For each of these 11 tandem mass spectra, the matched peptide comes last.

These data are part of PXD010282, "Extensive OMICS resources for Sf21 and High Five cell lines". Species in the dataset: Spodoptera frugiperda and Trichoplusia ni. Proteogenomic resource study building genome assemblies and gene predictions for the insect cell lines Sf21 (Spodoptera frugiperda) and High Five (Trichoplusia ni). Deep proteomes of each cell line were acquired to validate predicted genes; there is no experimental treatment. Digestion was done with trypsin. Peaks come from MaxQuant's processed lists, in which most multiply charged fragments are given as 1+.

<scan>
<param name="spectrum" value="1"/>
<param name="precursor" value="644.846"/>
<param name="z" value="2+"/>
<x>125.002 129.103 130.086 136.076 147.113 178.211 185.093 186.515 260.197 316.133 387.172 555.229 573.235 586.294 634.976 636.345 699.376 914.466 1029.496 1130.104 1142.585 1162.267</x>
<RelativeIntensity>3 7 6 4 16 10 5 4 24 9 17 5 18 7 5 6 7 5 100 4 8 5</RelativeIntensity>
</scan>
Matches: {"RTQAELTNDIK": "99%"}
Calculated monoisotopic mass: 1287.6783 Da
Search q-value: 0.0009
Taxon: Trichoplusia ni
Peak identities: [(147.113, "y1 +K"), (260.197, "y2 +I"), (586.294, "b5"), (699.376, "b6 +L"), (914.466, "b8 +TN"), (1029.496, "b9 +D"), (1142.585, "b10 +I"), (129.103, "y1-H2O"), (130.086, "y1-NH3")]

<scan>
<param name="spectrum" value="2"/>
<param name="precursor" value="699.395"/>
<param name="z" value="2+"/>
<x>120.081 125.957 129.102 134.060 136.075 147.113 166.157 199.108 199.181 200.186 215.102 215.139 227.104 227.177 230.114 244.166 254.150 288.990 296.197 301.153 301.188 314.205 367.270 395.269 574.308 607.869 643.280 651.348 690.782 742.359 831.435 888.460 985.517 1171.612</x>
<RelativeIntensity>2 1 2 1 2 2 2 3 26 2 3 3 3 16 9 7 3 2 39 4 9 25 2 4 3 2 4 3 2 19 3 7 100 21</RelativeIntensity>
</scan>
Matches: {"IISVPGGSLAC[Carbamidomethyl]VPK": "99%"}
Calculated monoisotopic mass: 1396.7748 Da
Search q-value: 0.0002
Taxon: Trichoplusia ni
Peak identities: [(147.113, "y1 +K"), (244.166, "y2 +P"), (574.308, "y5 +AC[Carbamidomethyl]V"), (831.435, "y8 +GSL"), (888.460, "y9 +G"), (985.517, "y10 +P"), (1171.612, "y12 +SV"), (227.177, "b2 +II"), (314.205, "b3 +S"), (129.102, "y1-H2O"), (296.197, "b3-H2O"), (395.269, "b4-H2O"), (199.181, "a2"), (254.150, "int. VPG"), (200.186, "a2 iso1")]

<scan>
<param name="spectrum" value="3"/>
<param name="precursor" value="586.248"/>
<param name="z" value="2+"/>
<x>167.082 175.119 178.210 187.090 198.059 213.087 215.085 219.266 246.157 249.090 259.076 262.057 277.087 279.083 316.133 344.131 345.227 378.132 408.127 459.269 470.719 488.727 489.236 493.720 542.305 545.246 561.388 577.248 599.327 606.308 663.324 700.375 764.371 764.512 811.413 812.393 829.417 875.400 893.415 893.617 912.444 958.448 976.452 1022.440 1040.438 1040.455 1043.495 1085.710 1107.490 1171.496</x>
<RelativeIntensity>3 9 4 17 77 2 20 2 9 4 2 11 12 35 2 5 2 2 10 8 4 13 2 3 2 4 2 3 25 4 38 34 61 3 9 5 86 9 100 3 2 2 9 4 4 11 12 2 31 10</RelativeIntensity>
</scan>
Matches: {"MM[Oxidation]ETGM[Oxidation]NVAR": "99%"}
Calculated monoisotopic mass: 1170.4832 Da
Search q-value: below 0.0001
Peak identities: [(175.119, "y1 +R"), (246.157, "y2 +A"), (345.227, "y3 +V"), (459.269, "y4 +N"), (606.308, "y5 +M[Oxidation]"), (663.324, "y6 +G"), (764.371, "y7 +T"), (893.415, "y8 +E"), (1040.455, "y9 +M[Oxidation]"), (279.083, "b2 +MM[Oxidation]"), (408.127, "b3 +E"), (542.305, "y5-CH4SO"), (599.327, "y6-CH4SO"), (700.375, "y7-CH4SO"), (829.417, "y8-CH4SO"), (875.400, "y8-H2O"), (976.452, "y9-CH4SO"), (1022.440, "y9-H2O"), (215.085, "b2-CH4SO"), (344.131, "b3-CH4SO"), (577.248, "parent-H2O++"), (1171.496, "parent"), (249.090, "int. M[Oxidation]E-CO"), (259.076, "int. M[Oxidation]E-H2O"), (277.087, "int. M[Oxidation]E"), (378.132, "int. M[Oxidation]ET")]

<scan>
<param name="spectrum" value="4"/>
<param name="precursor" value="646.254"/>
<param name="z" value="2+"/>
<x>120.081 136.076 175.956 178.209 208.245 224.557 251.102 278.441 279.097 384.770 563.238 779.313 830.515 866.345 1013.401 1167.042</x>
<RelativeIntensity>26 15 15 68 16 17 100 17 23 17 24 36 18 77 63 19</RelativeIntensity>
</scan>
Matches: {"DYFSSENNC[Carbamidomethyl]R": "90%"}
Calculated monoisotopic mass: 1290.4935 Da
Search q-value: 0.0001
Taxon: Trichoplusia ni
Peak identities: [(563.238, "y4"), (779.313, "y6 +SE"), (866.345, "y7 +S"), (279.097, "b2 +DY"), (251.102, "a2"), (120.081, "immonium F"), (136.076, "immonium Y")]

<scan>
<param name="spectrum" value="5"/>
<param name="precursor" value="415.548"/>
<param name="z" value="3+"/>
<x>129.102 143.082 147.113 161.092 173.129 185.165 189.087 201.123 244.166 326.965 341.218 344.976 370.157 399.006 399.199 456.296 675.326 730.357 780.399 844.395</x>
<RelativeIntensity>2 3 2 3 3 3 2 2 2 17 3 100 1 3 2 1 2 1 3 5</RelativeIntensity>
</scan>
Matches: {"STVINAM[Oxidation]LHDK": "90%"}
Calculated monoisotopic mass: 1243.6231 Da
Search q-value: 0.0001
Peak identities: [(147.113, "y1 +K"), (399.199, "y3 +HD"), (730.357, "y6 +AM[Oxidation]L"), (844.395, "y7 +N"), (189.087, "b2 +ST"), (129.102, "y1-H2O"), (780.399, "y7-CH4SO"), (161.092, "a2")]

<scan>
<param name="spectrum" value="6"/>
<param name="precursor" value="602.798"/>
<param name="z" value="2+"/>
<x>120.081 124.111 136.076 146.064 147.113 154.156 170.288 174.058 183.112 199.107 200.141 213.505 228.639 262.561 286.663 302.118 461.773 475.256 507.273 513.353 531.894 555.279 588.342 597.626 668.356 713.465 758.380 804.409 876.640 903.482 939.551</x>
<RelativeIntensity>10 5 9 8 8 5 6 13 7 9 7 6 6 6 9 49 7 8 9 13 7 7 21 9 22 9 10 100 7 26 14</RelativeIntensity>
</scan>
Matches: {"[Acetyl]-MQVSEIDNVK": "99%"}
Calculated monoisotopic mass: 1203.5805 Da
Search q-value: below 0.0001
Taxon: Trichoplusia ni
Peak identities: [(147.113, "y1 +K"), (475.256, "y4 +DNV"), (588.342, "y5 +I"), (804.409, "y7 +SE"), (903.482, "y8 +V"), (174.058, "b1 +[Acetyl]-M"), (302.118, "b2 +Q"), (507.273, "y9-H2O++"), (146.064, "a1")]

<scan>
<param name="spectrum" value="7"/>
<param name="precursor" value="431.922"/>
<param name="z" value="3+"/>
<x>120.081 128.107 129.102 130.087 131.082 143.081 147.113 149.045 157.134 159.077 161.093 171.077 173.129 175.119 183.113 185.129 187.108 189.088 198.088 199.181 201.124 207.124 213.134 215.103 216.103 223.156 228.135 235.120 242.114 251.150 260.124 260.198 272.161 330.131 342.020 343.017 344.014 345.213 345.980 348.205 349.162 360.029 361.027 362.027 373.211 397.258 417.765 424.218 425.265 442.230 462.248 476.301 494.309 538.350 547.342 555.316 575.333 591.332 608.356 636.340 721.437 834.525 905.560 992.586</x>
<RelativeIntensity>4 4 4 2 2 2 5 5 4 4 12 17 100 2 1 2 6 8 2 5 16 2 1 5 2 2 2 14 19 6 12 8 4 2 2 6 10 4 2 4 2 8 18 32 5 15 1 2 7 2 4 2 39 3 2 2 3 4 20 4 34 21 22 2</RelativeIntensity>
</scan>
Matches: {"SITSALLNPHLK": "99%"}
Calculated monoisotopic mass: 1292.7452 Da
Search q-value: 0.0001
Taxon: Trichoplusia ni
Peak identities: [(147.113, "y1 +K"), (260.198, "y2 +L"), (397.258, "y3 +H"), (494.309, "y4 +P"), (608.356, "y5 +N"), (721.437, "y6 +L"), (834.525, "y7 +L"), (417.765, "y7++"), (905.560, "y8 +A"), (992.586, "y9 +S"), (201.124, "b2 +SI"), (129.102, "y1-H2O"), (130.087, "y1-NH3"), (476.301, "y4-H2O"), (591.332, "y5-NH3"), (183.113, "b2-H2O"), (442.230, "b5-H2O"), (555.316, "b6-H2O"), (173.129, "a2"), (131.082, "int. SA-CO"), (157.134, "int. AL-CO"), (159.077, "int. SA"), (161.093, "int. TS-CO"), (171.077, "int. TS-H2O"), (185.129, "int. AL"), (189.088, "int. TS"), (207.124, "int. PH-CO"), (223.156, "int. HL-CO"), (228.135, "int. LN"), (235.120, "int. PH"), (242.114, "int. TSA-H2O"), (251.150, "int. HL"), (260.124, "int. TSA"), (272.161, "int. SAL"), (348.205, "int. PHL"), (349.162, "int. NPH"), (373.211, "int. ITSA"), (462.248, "int. LNPH")]

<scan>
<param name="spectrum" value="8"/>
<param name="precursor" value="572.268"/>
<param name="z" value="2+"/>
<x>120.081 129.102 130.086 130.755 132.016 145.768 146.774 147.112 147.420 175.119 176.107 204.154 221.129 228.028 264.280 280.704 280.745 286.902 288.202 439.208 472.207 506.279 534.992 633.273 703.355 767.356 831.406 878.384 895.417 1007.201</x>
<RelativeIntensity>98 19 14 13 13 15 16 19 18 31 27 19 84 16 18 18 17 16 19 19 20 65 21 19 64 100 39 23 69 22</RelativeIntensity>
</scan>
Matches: {"FTQNM[Oxidation]SMLR": "98%"}
Calculated monoisotopic mass: 1142.5213 Da
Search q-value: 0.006
Taxon: Trichoplusia ni
Peak identities: [(175.119, "y1 +R"), (288.202, "y2 +L"), (506.279, "y4 +SM"), (767.356, "y6 +NM[Oxidation]"), (895.417, "y7 +Q"), (703.355, "y6-CH4SO"), (878.384, "y7-NH3"), (439.208, "y7-H2O++"), (221.129, "a2"), (120.081, "immonium F")]

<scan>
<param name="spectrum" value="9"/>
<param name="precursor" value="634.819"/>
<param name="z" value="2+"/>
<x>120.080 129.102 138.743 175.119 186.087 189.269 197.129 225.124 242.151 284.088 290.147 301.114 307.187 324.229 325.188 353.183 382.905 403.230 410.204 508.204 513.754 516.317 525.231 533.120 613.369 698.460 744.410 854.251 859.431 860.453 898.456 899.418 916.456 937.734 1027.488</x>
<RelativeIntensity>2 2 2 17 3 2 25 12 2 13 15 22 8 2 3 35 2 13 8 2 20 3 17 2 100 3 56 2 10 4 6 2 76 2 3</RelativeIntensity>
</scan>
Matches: {"[Gln->pyro-Glu]-QIQGDMPLLDR": "99%"}
Calculated monoisotopic mass: 1267.6231 Da
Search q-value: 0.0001
Taxon: Trichoplusia ni
Peak identities: [(175.119, "y1 +R"), (290.147, "y2 +D"), (403.230, "y3 +L"), (516.317, "y4 +L"), (613.369, "y5 +P"), (307.187, "y5++"), (744.410, "y6 +M"), (859.431, "y7 +D"), (916.456, "y8 +G"), (225.124, "b2 +[Gln->pyro-Glu]-QI"), (353.183, "b3 +Q"), (410.204, "b4 +G"), (525.231, "b5 +D"), (1027.488, "y9-NH3"), (513.754, "y9-H2O++"), (508.204, "b5-NH3"), (197.129, "a2"), (325.188, "a3"), (186.087, "int. QG"), (242.151, "int. IQ"), (301.114, "int. QGD"), (324.229, "int. PLL")]

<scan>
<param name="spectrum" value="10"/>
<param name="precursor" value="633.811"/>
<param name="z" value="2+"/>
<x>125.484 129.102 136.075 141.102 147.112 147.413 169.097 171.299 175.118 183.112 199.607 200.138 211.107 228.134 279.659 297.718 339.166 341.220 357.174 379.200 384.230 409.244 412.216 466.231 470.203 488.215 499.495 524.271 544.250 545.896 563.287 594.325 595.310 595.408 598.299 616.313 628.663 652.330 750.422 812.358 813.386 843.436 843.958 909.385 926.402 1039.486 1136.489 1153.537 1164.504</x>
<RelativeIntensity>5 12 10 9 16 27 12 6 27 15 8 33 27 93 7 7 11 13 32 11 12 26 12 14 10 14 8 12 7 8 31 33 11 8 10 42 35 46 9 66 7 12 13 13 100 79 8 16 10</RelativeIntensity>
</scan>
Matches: {"LNLNC[Carbamidomethyl]GADYVK": "99%"}
Calculated monoisotopic mass: 1265.6074 Da
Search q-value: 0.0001
Taxon: Trichoplusia ni
Peak identities: [(147.112, "y1 +K"), (409.244, "y3 +YV"), (524.271, "y4 +D"), (595.310, "y5 +A"), (652.330, "y6 +G"), (812.358, "y7 +C[Carbamidomethyl]"), (926.402, "y8 +N"), (1039.486, "y9 +L"), (1153.537, "y10 +N"), (228.134, "b2 +LN"), (341.220, "b3 +L"), (129.102, "y1-H2O"), (909.385, "y8-NH3"), (211.107, "b2-NH3"), (200.138, "a2"), (136.075, "immonium Y")]

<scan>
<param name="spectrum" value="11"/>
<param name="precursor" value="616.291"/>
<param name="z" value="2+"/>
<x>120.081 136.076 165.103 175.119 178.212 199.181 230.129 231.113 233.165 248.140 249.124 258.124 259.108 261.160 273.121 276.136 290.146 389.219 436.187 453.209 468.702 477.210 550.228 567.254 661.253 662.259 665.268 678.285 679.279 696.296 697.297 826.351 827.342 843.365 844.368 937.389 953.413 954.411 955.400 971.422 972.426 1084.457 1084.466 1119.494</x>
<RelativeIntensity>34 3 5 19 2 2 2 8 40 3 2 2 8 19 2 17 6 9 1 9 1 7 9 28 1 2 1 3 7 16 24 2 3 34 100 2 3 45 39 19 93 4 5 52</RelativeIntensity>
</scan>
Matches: {"IFQFENYDR": "99%"}
Calculated monoisotopic mass: 1230.5669 Da
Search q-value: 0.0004
Peak identities: [(175.119, "y1 +R"), (290.146, "y2 +D"), (453.209, "y3 +Y"), (567.254, "y4 +N"), (696.296, "y5 +E"), (843.365, "y6 +F"), (971.422, "y7 +Q"), (261.160, "b2 +IF"), (389.219, "b3 +Q"), (273.121, "y2-NH3"), (436.187, "y3-NH3"), (550.228, "y4-NH3"), (678.285, "y5-H2O"), (953.413, "y7-H2O"), (477.210, "y7-H2O++"), (233.165, "a2"), (248.140, "int. FQ-CO"), (276.136, "int. FQ"), (120.081, "immonium F"), (136.076, "immonium Y")]